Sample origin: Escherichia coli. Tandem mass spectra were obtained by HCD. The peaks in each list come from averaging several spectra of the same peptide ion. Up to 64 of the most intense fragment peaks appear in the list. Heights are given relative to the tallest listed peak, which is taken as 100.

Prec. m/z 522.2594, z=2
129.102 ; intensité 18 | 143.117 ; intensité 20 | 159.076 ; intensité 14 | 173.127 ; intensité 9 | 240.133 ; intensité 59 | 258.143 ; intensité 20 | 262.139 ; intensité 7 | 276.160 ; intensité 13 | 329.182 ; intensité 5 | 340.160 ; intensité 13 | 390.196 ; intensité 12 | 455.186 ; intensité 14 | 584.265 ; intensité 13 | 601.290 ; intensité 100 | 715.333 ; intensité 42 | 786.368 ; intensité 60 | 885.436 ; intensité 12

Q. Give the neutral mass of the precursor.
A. 1042.504 Da, calculated as (m/z − 1.00728) × 2.

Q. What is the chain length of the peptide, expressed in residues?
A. Peptide length = 10 residues.

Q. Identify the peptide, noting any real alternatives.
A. GTVANPNQDK (confidence 99%)

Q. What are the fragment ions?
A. 262.139 y2; 390.196 y3; 601.290 y5; 715.333 y6; 786.368 y7; 885.436 y8; 159.076 b2; 258.143 b3; 329.182 b4; 129.102 y1-H2O; 584.265 y5-NH3; 240.133 b3-H2O; 340.160 int(PNQ); 455.186 int(PNQD)

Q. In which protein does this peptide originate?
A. Type I restriction enzyme EcoKI methylase subunit (hsdM, P08957), residues 360 to 369.